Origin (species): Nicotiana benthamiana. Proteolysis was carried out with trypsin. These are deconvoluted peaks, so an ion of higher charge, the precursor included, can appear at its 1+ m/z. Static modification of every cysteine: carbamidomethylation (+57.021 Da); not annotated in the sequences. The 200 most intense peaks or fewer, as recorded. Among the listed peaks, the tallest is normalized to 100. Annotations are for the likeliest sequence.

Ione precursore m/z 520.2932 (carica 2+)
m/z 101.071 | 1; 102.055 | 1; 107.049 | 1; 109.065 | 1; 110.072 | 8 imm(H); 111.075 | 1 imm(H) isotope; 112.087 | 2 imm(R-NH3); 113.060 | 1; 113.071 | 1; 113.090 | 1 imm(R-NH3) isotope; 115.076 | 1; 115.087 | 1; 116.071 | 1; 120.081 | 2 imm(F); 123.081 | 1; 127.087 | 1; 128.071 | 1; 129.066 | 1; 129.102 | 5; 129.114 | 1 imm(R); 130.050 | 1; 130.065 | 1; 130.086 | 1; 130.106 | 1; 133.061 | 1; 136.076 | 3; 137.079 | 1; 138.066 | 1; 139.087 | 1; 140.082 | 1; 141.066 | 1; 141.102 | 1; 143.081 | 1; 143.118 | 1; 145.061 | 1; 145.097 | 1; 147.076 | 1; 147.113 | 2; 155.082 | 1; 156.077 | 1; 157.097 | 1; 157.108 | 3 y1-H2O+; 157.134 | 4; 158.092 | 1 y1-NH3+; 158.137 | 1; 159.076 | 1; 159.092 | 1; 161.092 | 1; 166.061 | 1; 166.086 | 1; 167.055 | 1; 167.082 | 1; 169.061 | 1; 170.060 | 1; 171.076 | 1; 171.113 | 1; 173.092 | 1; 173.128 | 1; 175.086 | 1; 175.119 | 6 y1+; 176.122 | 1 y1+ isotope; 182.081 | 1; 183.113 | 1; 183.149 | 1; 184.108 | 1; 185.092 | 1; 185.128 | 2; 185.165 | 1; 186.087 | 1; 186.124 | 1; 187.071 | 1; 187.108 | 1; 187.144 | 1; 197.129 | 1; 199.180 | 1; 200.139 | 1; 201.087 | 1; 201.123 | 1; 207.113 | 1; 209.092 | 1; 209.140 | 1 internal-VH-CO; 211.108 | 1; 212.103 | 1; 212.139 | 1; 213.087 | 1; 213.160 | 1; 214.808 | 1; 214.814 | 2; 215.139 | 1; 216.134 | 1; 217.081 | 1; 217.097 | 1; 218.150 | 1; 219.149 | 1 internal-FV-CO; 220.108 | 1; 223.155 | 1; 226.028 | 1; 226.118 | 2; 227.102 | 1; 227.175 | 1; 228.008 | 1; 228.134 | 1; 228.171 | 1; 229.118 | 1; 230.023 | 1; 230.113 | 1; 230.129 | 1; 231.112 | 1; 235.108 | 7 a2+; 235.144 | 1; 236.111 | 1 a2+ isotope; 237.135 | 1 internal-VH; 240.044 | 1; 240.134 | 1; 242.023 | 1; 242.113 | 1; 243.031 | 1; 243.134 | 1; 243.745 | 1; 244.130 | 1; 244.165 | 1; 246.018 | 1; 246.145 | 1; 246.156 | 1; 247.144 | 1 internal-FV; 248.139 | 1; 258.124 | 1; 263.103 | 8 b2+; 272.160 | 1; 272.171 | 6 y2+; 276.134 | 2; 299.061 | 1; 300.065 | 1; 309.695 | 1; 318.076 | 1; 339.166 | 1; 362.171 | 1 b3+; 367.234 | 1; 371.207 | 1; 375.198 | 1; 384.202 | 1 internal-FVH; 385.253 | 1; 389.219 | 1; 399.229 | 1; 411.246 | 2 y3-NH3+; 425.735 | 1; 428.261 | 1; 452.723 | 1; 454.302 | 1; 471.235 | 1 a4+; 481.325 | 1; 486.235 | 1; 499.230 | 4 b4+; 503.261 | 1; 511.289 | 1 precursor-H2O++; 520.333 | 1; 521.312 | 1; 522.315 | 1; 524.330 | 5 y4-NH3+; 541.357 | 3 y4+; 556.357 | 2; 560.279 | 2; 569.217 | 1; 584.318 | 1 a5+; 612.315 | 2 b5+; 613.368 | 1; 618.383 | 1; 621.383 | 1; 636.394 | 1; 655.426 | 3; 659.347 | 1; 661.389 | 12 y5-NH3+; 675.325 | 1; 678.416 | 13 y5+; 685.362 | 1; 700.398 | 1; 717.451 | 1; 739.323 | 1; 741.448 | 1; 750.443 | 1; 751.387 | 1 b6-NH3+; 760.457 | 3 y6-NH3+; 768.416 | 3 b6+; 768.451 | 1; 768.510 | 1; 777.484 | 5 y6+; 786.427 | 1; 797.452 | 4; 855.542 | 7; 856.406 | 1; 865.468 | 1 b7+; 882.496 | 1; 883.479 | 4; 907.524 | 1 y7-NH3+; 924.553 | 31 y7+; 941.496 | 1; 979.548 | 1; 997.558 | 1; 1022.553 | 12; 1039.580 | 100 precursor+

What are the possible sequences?
  DFVHLRPR: 0.99